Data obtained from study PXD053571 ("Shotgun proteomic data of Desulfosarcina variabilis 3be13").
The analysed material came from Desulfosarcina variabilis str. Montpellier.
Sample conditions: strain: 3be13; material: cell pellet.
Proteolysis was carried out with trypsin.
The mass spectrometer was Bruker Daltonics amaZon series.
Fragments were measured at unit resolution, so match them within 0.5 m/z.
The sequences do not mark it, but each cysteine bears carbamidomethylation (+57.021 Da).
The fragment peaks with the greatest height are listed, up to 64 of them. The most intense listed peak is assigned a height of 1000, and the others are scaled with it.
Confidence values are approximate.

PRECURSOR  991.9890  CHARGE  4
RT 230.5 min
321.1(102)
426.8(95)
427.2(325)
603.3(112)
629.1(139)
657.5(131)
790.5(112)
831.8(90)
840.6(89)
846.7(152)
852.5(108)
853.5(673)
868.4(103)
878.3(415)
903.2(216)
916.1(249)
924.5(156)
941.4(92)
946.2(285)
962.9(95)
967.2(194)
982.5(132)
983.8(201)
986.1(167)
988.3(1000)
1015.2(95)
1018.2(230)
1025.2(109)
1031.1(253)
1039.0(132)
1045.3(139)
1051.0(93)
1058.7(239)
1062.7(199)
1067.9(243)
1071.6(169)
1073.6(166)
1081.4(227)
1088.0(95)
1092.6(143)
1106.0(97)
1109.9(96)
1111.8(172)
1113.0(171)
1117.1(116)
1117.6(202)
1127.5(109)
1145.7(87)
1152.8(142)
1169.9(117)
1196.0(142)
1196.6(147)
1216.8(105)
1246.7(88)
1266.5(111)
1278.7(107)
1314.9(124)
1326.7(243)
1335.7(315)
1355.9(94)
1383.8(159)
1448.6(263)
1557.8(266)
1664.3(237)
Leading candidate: ADISFVGTWKDDIKIDQEAVASYVGGEFAPNGGAHSGR (0.99)
Modified residues: none
Formula: C175H262N48O58
Calculated monoisotopic mass: 3963.9028 Da
Precursor mass error: +6.1 ppm
Matched intensity: 19%
From protein: Dissimilatory sulfite reductase alpha subunit (dsrA, Q93QV2)
Residues: 169-206
Precursor neutral mass: 3963.927 Da
Order taken from the database: A1-V6, G7-D12, K14-D16, E18-S22, Y23-V24, E27-A29, P30-R38
Assignments:
321.1(102) ?
426.8(95) y9^2
427.2(325) ?
603.3(112) ?
629.1(139) ?
657.5(131) y14^2
790.5(112) ?
831.8(90) ?
840.6(89) ?
846.7(152) ?
852.5(108) y9
853.5(673) ?
868.4(103) ?
878.3(415) ?
903.2(216) b16^2
916.1(249) ?
924.5(156) ?
941.4(92) ?
946.2(285) ?
962.9(95) ?
967.2(194) b17^2
982.5(132) ?
983.8(201) ?
986.1(167) ?
988.3(1000) ?
1015.2(95) ?
1018.2(230) ?
1025.2(109) ?
1031.1(253) ?
1039.0(132) ?
1045.3(139) ?
1051.0(93) ?
1058.7(239) ?
1062.7(199) ?
1067.9(243) ?
1071.6(169) ?
1073.6(166) ?
1081.4(227) y22^2
1088.0(95) ?
1092.6(143) ?
1106.0(97) ?
1109.9(96) ?
1111.8(172) y32^3
1113.0(171) ?
1117.1(116) ?
1117.6(202) ?
1127.5(109) ?
1145.7(87) ?
1152.8(142) ?
1169.9(117) ?
1196.0(142) b22^2
1196.6(147) ?
1216.8(105) ?
1246.7(88) ?
1266.5(111) ?
1278.7(107) ?
1314.9(124) ?
1326.7(243) b24^2
1335.7(315) b12
1355.9(94) ?
1383.8(159) b26^2
1448.6(263) b13
1557.8(266) ?
1664.3(237) ?